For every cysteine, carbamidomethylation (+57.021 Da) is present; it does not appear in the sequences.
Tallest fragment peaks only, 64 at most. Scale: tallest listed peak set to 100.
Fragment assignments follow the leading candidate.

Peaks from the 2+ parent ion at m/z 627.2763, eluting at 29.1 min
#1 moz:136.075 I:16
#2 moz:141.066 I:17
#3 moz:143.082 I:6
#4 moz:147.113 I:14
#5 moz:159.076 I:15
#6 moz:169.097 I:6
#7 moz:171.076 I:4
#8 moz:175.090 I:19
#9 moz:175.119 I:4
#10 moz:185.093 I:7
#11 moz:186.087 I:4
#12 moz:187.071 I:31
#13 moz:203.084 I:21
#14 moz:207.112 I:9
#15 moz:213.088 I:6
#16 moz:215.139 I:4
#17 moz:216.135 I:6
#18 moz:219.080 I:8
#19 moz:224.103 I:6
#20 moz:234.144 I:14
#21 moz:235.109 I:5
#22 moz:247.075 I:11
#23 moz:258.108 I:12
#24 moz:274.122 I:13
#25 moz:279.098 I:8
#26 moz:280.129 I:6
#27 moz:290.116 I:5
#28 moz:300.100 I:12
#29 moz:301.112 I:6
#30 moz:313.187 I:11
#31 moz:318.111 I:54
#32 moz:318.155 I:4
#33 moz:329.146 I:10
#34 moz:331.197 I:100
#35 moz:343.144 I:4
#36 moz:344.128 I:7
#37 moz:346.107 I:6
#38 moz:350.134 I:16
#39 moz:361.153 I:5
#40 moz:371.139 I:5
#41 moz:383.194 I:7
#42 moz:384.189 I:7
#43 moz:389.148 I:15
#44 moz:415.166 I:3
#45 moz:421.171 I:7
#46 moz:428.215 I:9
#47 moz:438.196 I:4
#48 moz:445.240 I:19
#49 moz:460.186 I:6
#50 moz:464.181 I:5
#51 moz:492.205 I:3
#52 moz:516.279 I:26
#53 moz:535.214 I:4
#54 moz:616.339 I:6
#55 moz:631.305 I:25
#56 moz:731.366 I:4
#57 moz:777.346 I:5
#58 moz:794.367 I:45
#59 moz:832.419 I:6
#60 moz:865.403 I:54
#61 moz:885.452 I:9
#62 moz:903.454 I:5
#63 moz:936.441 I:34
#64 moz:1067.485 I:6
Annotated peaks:
136.075  imm. Y
143.082  AA internal
147.113  y1
159.076  a2
175.090  MA-CO internal
185.093  PS internal
186.087  AN internal
187.071  b2
203.084  MA internal
207.112  AY-CO internal
216.135  y2-H2O
219.080  DM-CO internal
234.144  y2
235.109  AY internal
247.075  DM internal
274.122  MAA internal
279.098  YD internal
290.116  a3
300.100  b3-H2O
301.112  DAN internal
313.187  y3-H2O
318.111  b3
331.197  y3
350.134  AYD internal
361.153  a4
371.139  b4-H2O
389.148  b4
421.171  AAYD internal
428.215  y4-NH3
445.240  y4
460.186  b5
516.279  y5
631.305  y6
777.346  y7-NH3
794.367  y7
865.403  y8
936.441  y9
1067.485  y10
Possible sequences:
#1 ADMAAYDANPSK: very strong, 99%
Modified residues: none; Elemental formula: C52H80N14O20S; Share of listed intensity explained: 81%; From protein: Isocitrate lyase (aceA, Q1LE27); Position in protein: 55-66; Observed mass: 1252.538 Da; Order not fixed by the main ion series: A1-D2

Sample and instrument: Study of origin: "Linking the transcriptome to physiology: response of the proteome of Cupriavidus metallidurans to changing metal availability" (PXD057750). Species of origin: Cupriavidus metallidurans CH34. Experimental condition: medium: Tris-buffered mineral salt medium with sodium gluconate. Protein digestion was performed with trypsin. MS instrument: Orbitrap Exploris 480 | fragmentation: HCD.